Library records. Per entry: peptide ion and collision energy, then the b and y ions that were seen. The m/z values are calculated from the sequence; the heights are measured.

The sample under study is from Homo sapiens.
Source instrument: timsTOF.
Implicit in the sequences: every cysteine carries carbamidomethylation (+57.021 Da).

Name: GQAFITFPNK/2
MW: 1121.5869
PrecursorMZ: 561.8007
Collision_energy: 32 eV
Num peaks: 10
257.12 100 b3+
261.16 8 y2+
358.21 65 y3+
404.19 92 b4+
505.28 39 y4+
606.32 18 y5+
719.41 51 y6+
765.39 31 b7+
866.48 40 y7+
937.51 53 y8+

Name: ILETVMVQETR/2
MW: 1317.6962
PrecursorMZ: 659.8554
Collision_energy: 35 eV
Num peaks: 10
227.18 65 b2+
405.21 29 y3+
457.27 39 b4+
533.27 35 y4+
632.34 38 y5+
763.38 100 y6+
862.45 65 y7+
963.49 32 y8+
1092.54 51 y9+
1205.62 16 y10+

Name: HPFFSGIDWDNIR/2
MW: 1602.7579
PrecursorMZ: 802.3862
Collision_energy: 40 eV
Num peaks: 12
235.12 100 b2+
402.25 27 y3+
517.27 43 y4+
529.26 44 b4+
703.35 11 y5+
786.39 33 b7+
818.38 28 y6+
988.48 14 y8+
1075.52 27 y9+
1222.59 14 y10+
1369.65 28 y11+
1466.71 4 y12+

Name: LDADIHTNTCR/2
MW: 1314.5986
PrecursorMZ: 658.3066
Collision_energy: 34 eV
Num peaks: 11
415.18 73 b4+
528.27 88 b5+
550.24 17 y4+
651.29 77 y5+
665.33 32 b6+
766.37 60 b7+
788.35 65 y6+
880.42 26 b8+
901.43 82 y7+
1016.46 100 y8+
1087.49 50 y9+

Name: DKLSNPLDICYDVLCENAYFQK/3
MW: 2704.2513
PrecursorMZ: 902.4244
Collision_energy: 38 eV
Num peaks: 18
422.24 100 y3+
530.23 62 y8++
558.29 44 b5+
586.77 72 y9++
693.82 71 y11++
717.83 43 b12++
767.37 60 b13++
768.43 25 b7+
770.38 50 y6+
883.45 34 b8+
899.43 40 y7+
968.45 37 b16++
996.54 19 b9+
1059.46 25 y8+
1074.49 59 y17++
1156.57 61 b10+
1172.54 7 y9+
1434.66 22 b12+

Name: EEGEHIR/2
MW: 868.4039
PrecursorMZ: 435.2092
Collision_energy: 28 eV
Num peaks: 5
288.20 33 y2+
425.26 20 y3+
554.30 30 y4+
611.33 100 y5+
740.37 17 y6+

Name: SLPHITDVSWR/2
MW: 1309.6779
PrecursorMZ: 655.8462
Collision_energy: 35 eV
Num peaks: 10
435.24 49 b4+
448.23 19 y3+
547.30 30 y4+
548.32 32 b5+
763.37 100 y6+
764.39 30 b7+
863.46 30 b8+
876.46 78 y7+
1013.52 32 y8+
1110.57 16 y9+

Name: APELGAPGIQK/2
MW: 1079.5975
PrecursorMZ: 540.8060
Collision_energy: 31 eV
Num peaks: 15
275.17 12 y2+
298.14 22 b3+
388.26 35 y3+
411.22 36 b4+
445.28 37 y4+
468.25 18 b5+
539.28 25 b6+
542.33 100 y5+
613.37 42 y6+
636.34 8 b7+
670.39 62 y7+
693.36 18 b8+
783.47 59 y8+
806.44 18 b9+
912.51 43 y9+

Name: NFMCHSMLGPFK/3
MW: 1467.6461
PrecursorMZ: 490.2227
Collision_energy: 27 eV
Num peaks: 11
262.12 58 b2+
390.21 66 y7++
448.26 63 y4+
458.74 100 y8++
538.75 72 y9++
561.34 77 y5+
604.27 81 y10++
677.81 77 y11++
779.41 21 y7+
916.47 68 y8+
1076.50 59 y9+

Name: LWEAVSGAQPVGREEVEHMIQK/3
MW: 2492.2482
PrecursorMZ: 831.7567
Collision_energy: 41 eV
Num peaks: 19
300.17 73 b2+
429.21 35 b3+
500.25 96 b4+
599.32 63 b5+
656.35 38 y5+
776.40 25 y13++
814.41 35 b8+
840.43 42 y14++
875.95 58 y15++
884.47 18 y7+
904.46 56 y16++
919.46 8 b17++
942.47 34 b9+
947.98 100 y17++
997.51 63 y18++
1033.03 53 y19++
1039.52 69 b10+
1097.55 52 y20++
1138.59 24 b11+

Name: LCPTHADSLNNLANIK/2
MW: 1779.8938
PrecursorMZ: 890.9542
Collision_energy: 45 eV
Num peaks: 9
274.12 77 b2+
374.24 75 y3+
445.28 49 y4+
472.22 60 b4+
609.28 100 b5+
786.45 75 y7+
795.35 40 b7+
1172.63 62 y11+
1309.69 42 y12+

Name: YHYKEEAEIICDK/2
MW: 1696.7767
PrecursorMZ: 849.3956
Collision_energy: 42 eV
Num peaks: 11
301.13 100 b2+
422.17 61 y3+
464.19 57 b3+
535.25 54 y4+
592.29 69 b4+
777.38 75 y6+
848.42 44 y7+
850.37 8 b6+
1050.45 9 b8+
1106.50 32 y9+
1397.66 46 y11+

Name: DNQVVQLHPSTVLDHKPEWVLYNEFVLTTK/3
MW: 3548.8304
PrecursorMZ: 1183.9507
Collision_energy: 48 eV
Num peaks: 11
358.14 61 b3+
457.20 10 b4+
556.27 10 b5+
684.33 34 b6+
708.43 42 y6+
797.42 43 b7+
842.43 80 b15++
906.47 87 b16++
934.47 22 b8+
1060.05 100 y17++
1308.69 51 y22++